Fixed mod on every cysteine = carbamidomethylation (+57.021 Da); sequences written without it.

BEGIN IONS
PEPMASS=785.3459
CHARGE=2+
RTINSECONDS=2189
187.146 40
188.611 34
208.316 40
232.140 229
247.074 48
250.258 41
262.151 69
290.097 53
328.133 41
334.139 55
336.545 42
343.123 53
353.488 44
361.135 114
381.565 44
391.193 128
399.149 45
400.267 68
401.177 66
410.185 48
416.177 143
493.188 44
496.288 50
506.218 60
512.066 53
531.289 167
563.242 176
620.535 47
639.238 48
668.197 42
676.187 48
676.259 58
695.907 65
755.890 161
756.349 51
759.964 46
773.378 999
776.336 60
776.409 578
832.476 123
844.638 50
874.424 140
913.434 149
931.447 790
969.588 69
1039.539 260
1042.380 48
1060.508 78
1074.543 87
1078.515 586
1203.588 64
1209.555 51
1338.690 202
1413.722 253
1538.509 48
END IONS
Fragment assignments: y2 at 262.151 | y3 at 391.193 | y4 at 506.218 | y5 at 563.242 | y7 at 773.378 | y8 at 874.424 | y9 at 931.447 | y10 at 1078.515 | y11 at 1209.555 | b4 at 361.135 | b6 at 639.238 | y7-17 at 756.349 | y9-18 at 913.434 | y10-18 at 1060.508 | b4-18 at 343.123 | prec-18^2 at 776.336 | int(DM) at 247.074 | int(SSD) at 290.097
Likeliest peptide: ASSDMFGTPIGDESR [0.99]
Molecular formula: C64H100N18O26S; Calculated monoisotopic mass: 1568.6777 Da; Bond coverage: 9 of 14; Species: Chaetomium thermophilum; Order taken from the database: A1-D4, P9-I10, S14-R15
Apparently also in the isolation window: RPIEETLAEIGEGR, 2+, precursor 785.42. Ions: y2 at 232.140 | b4 at 496.288 | y5 at 531.289 | b9 at 1039.539 | y10 at 1074.543 | y11 at 1203.588 | b12 at 1338.690 | y13 at 1413.722

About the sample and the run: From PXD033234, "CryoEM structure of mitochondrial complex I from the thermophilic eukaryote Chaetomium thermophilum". The sample was prepared from Thermochaetoides thermophila. Sample conditions: material: purified mitochondrial complex I. The digest was prepared with trypsin. The instrument was Orbitrap Fusion Lumos, and the fragmentation method was HCD.